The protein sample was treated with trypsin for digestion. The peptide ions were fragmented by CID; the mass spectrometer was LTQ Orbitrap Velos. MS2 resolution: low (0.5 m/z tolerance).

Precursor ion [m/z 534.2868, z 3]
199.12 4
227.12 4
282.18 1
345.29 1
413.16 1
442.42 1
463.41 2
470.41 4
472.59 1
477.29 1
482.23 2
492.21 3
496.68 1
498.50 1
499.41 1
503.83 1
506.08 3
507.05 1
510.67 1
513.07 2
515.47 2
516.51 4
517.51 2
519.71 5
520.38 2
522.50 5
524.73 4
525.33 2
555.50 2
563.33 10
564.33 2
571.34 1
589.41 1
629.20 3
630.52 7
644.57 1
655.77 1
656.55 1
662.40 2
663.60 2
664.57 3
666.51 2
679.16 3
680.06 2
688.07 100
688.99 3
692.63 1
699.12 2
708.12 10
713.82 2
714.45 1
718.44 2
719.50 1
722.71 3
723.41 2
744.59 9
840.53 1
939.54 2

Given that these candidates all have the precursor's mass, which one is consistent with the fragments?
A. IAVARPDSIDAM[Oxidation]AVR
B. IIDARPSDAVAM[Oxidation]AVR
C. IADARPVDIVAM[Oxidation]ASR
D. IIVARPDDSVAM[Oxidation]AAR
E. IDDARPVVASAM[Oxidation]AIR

B fits best. Matched fragment ions of the b and y series: 11 for A, 19 for B, 4 for C, 5 for D and 8 for E.

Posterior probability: 99%
Ion assignments:
199.12	a2
227.12	b2
470.41	b9^2+
492.21	y4
519.71	b10^2+
555.50	b11^2+
563.33	y5
564.33	y5 isotope
630.52	y12^2+
664.57	b13^2+
688.07	y13^2+
713.82	b14^2+
744.59	y14^2+
939.54	b9